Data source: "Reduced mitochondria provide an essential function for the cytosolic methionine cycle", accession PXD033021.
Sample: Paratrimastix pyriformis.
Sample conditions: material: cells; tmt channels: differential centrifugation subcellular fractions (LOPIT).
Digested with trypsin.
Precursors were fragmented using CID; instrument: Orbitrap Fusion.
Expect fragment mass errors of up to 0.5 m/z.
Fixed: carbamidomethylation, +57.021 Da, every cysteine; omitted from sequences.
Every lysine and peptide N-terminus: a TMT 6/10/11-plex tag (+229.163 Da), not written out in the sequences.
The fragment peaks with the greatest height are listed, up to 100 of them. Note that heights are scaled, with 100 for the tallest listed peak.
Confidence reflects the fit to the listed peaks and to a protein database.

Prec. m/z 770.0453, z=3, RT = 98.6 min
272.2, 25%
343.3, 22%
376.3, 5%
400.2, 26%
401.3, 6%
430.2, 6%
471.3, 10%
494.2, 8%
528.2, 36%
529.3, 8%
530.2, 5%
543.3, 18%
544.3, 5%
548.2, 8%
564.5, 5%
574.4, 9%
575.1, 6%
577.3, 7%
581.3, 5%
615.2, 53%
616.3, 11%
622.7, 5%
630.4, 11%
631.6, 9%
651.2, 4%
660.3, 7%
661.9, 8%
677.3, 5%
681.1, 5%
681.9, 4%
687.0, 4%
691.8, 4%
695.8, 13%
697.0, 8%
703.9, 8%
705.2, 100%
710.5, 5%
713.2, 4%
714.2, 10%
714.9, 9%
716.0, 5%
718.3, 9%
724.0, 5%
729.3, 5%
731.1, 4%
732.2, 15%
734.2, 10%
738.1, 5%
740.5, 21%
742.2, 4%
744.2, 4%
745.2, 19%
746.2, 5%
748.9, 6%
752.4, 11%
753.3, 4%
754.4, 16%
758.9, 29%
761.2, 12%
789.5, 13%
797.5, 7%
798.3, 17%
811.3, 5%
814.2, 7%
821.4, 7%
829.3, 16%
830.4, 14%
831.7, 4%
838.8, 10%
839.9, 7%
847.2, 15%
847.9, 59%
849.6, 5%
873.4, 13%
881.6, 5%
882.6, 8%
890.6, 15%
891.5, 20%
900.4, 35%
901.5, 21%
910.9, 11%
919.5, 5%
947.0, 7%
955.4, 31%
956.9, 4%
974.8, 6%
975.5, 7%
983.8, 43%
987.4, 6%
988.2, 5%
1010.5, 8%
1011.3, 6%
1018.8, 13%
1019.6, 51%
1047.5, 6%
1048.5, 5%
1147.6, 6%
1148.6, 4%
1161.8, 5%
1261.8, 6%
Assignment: ISISENNCNFADVSGAGAPR - very high
Monoisotopic mass: 2307.1116 Da; Mass error: +1.0 ppm; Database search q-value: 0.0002; Source protein: Thiol protease aleurain (PAPYR_1118, A0ABQ8UUF0); Taxon: Paratrimastix pyriformis; Precursor neutral mass: 2307.114 Da; Order taken from the database: I1-S2, E5-N6, G17-A18, P19-R20
Assigned peaks: b10 2+ 705.2; b13 2+ 847.9; y7 615.2; y19 2+ or b17 2+ 983.8; y6 528.2; y10 900.4; b16 2+ 955.4; y4 400.2; y2 272.2; b1 or y3 343.3; b11 2+ 740.5; y10 iso1 901.5; b3 543.3; b12 2+ 798.3; y9 829.3; b10-H2O 2+ 695.8; b6 873.4; b18 2+ 1018.8; y7 iso1 616.3; b4 630.4; y8 714.2; y5 471.3; y14 2+ 718.3; b8 2+ 574.4; y6 iso1 529.3; b2 430.2; b8 1147.6; y11 1047.5; b7 987.4; y4 iso1 401.3; b3 iso1 544.3; y12 2+ 581.3; y11 iso1 1048.5; b8 iso1 1148.6